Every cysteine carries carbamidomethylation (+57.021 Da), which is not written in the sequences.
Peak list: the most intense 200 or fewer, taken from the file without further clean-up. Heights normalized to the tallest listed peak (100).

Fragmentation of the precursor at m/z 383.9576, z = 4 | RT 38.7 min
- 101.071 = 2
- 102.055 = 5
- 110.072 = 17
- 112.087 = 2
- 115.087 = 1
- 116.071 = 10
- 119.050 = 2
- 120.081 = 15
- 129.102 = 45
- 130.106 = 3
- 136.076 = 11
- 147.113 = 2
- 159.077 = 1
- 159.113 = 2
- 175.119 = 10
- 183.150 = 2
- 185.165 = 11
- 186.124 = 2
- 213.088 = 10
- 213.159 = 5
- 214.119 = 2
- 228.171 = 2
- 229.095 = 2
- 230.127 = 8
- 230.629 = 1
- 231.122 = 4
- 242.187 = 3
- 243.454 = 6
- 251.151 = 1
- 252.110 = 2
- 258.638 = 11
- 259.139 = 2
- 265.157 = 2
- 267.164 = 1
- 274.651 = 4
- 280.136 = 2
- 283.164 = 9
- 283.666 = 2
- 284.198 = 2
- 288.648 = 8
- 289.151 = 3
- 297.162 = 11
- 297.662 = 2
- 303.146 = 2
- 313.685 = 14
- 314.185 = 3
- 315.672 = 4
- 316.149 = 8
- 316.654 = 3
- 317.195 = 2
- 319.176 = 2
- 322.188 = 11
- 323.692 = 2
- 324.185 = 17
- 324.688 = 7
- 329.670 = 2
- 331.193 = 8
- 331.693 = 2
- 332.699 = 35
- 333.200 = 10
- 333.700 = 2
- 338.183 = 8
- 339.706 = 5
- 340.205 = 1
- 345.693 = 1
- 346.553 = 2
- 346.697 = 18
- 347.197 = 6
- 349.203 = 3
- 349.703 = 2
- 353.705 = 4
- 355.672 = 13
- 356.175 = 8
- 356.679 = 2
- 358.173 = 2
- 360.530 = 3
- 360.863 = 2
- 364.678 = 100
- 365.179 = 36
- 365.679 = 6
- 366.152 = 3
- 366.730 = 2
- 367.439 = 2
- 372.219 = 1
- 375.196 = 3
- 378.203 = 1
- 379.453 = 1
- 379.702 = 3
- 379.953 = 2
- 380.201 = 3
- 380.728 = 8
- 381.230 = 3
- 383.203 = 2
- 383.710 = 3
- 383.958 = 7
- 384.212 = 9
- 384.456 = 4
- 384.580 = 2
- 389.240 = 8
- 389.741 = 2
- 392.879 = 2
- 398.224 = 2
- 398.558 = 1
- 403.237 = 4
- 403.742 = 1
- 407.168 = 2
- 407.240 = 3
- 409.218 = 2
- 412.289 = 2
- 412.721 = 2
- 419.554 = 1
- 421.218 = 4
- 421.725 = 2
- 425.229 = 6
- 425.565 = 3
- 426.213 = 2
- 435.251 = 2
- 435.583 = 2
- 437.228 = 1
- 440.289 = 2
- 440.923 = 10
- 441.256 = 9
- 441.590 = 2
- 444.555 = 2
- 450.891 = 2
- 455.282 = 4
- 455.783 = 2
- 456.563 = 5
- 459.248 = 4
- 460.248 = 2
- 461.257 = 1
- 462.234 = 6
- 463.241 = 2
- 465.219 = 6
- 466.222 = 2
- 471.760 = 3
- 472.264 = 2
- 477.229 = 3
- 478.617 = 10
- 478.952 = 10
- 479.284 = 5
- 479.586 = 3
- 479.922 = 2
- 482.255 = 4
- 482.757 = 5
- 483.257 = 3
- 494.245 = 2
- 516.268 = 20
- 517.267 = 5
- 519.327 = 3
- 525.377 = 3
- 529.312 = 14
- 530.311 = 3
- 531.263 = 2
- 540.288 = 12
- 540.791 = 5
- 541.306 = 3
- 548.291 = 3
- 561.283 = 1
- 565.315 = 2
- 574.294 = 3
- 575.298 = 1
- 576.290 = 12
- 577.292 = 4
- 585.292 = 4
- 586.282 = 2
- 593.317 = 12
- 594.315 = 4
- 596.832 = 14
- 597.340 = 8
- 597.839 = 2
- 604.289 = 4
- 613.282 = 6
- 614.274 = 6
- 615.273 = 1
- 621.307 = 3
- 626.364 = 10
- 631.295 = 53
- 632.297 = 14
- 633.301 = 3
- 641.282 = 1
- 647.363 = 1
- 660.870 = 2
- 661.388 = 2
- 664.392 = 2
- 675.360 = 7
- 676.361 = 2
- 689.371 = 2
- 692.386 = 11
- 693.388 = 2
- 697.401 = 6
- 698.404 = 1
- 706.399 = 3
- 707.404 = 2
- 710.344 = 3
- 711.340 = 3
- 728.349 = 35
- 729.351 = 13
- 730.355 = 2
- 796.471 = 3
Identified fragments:
mz,ion
110.072,Imm-H
112.087,Imm-R-NH3
120.081,Imm-F
175.119,y(1)
185.165,VI-CO internal
186.124,NV-CO internal
213.088,PN[Deamidated] internal
213.159,VI internal
214.119,NV internal
228.171,b(2)
229.095,NN internal
230.127,y(3)++
230.629,y(3)++ 13C
243.454,y(6)+++
252.110,HN internal
258.638,y(4)++
259.139,y(4)++ 13C
288.648,b(5)-NH3++
289.151,b(5)-NH3++ 13C
297.162,b(5)++
297.662,b(5)++ 13C
316.149,y(5)++
316.654,y(5)++ 13C
322.188,y(2)
338.183,b(6)-NH3++
346.697,b(6)++
347.197,b(6)++ 13C
364.678,y(6)++
365.179,y(6)++ 13C
365.679,y(6)++ 13C2
366.152,HNN internal
379.453,prec-H2O++++
379.702,prec-NH3++++
379.953,prec-NH3++++ 13C
380.201,prec-NH3++++ 13C2
383.958,prec++++
384.212,prec++++ 13C
403.237,b(7)++
407.168,PN[Deamidated]GH internal
421.218,y(7)++
459.248,y(3)
460.248,y(3) 13C
465.219,HNNV internal
466.222,HNNV internal 13C
494.245,KHNN internal
516.268,y(4)
517.267,y(4) 13C
576.290,b(5)-NH3
577.292,b(5)-NH3 13C
593.317,b(5)
594.315,b(5) 13C
614.274,y(5)-NH3
615.273,y(5)-NH3 13C
631.295,y(5)
632.297,y(5) 13C
633.301,y(5) 13C2
664.392,a(6)
675.360,b(6)-NH3
676.361,b(6)-NH3 13C
692.386,b(6)
693.388,b(6) 13C
728.349,y(6)
729.351,y(6) 13C
730.355,y(6) 13C2
Candidate: VKHNNVIPN[Deamidated]GHFR, near certain
Mods: deamidation on N9
Chemical formula: C68H105N23O18
Precursor mass error: +0.3 ppm
Intensity explained: 50%
Bonds covered: 9 of 12
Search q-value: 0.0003

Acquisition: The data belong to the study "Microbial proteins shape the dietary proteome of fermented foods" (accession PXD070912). Metaproteomic survey of 17 fermented foods, each analysed in triplicate, to measure how much microbial protein contributes to the food proteome. This subset holds three tempeh runs. Protease used: trypsin. Instrument: Orbitrap Exploris 480; fragmentation: HCD.